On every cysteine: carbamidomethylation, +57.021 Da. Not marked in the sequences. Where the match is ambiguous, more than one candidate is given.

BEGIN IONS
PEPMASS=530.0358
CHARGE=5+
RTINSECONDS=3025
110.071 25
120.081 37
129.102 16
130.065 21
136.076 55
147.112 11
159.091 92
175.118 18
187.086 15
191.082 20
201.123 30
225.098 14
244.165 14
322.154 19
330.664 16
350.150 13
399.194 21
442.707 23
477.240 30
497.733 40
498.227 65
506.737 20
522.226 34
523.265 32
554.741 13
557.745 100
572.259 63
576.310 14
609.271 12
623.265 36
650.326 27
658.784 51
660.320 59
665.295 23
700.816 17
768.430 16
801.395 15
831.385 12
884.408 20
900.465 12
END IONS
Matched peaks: 175.118 is y1 | 523.265 is y4 | 660.320 is y5 | 330.664 is y5++ | 399.194 is y6++ | 884.408 is y7 | 442.707 is y7++ | 506.737 is y8++ | 572.259 is y9++ | 665.295 is y10++ | 700.816 is y11++ | 350.150 is b2 | 522.226 is b7++ | 557.745 is b8++ | 623.265 is b9++ | 658.784 is b10++ | 497.733 is y8-H2O++ | 498.227 is y8-NH3++ | 322.154 is a2 | 225.098 is internal SH | 110.071 is imm(H) | 136.076 is imm(Y) | 159.091 is imm(W)
Candidate: YWQHYHQAMAWMQSHHNAYR selected as M+1, probability 0.90
Modifications: none; Formula: C120H157N37O29S2; Matched intensity: 73%; Precursor neutral mass: 2645.143 Da (M+1 peak); Stretches of unproven order: Y1-W2, Q3-Q7, N17-Y19

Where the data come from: The analysed material came from Homo sapiens. The protease used was trypsin. The fragments were produced by HCD.